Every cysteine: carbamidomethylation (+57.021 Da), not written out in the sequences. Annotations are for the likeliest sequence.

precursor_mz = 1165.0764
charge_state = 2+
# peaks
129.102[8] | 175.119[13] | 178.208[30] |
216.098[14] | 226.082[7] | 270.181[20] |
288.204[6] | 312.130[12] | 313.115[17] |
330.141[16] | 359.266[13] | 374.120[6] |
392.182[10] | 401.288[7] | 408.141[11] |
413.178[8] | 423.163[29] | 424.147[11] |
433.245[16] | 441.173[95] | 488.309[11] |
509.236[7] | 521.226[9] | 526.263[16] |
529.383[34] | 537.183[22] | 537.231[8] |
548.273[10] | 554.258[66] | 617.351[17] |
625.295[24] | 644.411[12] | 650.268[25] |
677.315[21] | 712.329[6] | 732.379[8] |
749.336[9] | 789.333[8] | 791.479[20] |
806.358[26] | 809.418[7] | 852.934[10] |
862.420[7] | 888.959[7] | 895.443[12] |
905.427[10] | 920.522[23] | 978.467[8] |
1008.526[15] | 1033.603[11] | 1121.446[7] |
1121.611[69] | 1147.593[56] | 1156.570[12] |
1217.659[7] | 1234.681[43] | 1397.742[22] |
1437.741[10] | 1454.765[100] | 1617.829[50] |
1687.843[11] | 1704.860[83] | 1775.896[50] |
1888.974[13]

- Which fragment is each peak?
  y1 +R (175.119), y2 +I (288.204), y3 +L (401.288), y4 +K (529.383), y5 +D (644.411), y6 +F (791.479), y7 +E (920.522), y8 +L (1033.603), y10 +SN (1234.681), y11 +Y (1397.742), y12 +G (1454.765), y13 +Y (1617.829), y13^2 (809.418), y14 +S (1704.860), y14^2 (852.934), y15 +A (1775.896), y16 +L (1888.974), b2 +[Glu->pyro-Glu]-EN (226.082), b3 +S (313.115), b4 +Q (441.173), b5 +L (554.258), b6 +A (625.295), b7 +S (712.329), y10-NH3 (1217.659), y12-NH3 (1437.741), y14-NH3 (1687.843), b4-H2O (423.163), b4-NH3 (424.147), b5-NH3 (537.231), a4 (413.178), a5 (526.263), p-NH3^2 (1156.570), internal SQ (216.098), internal NSQ-H2O (312.130), internal NSQ (330.141)

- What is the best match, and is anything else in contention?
  [Glu->pyro-Glu]-ENSQLASYGYSNLEFDKLIR (confidence 99%)